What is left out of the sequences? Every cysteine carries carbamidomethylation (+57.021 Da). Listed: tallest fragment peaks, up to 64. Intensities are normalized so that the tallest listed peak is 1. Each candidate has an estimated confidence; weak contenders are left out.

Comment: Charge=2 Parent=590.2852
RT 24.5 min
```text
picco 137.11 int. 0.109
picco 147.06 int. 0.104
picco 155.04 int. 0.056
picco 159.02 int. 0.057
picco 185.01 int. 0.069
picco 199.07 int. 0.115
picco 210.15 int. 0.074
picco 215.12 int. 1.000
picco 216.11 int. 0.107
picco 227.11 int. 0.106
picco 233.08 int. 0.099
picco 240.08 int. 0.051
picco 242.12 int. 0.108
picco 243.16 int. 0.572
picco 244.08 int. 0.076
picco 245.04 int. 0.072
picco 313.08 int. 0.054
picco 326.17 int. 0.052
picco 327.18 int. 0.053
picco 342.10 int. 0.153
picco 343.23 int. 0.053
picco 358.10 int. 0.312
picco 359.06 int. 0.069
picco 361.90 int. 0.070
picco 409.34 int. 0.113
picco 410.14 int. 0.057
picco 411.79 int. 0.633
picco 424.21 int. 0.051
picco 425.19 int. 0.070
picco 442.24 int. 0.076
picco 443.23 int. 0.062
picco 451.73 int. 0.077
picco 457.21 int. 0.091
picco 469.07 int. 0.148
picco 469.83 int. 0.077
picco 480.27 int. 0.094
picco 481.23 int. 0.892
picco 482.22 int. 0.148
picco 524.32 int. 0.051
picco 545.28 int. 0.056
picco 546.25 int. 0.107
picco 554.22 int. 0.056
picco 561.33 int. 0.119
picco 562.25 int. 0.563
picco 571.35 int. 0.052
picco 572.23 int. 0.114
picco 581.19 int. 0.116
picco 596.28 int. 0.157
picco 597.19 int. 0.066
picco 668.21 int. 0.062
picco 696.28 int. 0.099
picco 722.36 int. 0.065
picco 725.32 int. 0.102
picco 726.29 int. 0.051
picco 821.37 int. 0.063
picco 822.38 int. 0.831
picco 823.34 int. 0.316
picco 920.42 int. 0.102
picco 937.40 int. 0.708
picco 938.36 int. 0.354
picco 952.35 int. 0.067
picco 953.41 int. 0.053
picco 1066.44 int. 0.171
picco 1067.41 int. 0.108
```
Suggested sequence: IEDPEDPAASK[+8.0142] [confident]
Precursor error: +1.0 ppm
Matched intensity: 63%
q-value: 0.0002
Source protein: Glycogen phosphorylase (GPH1, P06738)
Explained peaks:
ion	m/z
y1-H2O	137.11
y1	155.04
a2	215.12
y2	242.12
b2	243.16
y3	313.08
b3	358.10
b3 M+1	359.06
y8²⁺	411.79
y9²⁺	469.07
y5	481.23
y5 M+1	482.22
precursor-H2O²⁺	581.19
y6	596.28
y6 M+1	597.19
y7	725.32
y7 M+1	726.29
y8	822.38
y8 M+1	823.34
y9-NH3 or b9-H2O	920.42
y9	937.40
y10	1066.44
y10 M+1	1067.41

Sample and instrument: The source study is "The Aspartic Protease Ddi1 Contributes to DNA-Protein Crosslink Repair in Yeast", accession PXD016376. Biological source: Saccharomyces cerevisiae. The study asks whether the conserved aspartic protease Ddi1 helps repair DNA-protein crosslinks in budding yeast. Chromatin from yeast lacking WSS1 and DDI1, complemented with either wild-type DDI1 or the protease-dead ddi1-D220A and treated with hydroxyurea, was compared by SILAC proteomics. Conditions of this sample: material: chromatin fraction. Proteins were digested with trypsin. The measurements used Orbitrap Fusion as the mass spectrometer and HCD for fragmentation. Fragment tolerance: 0.5 m/z.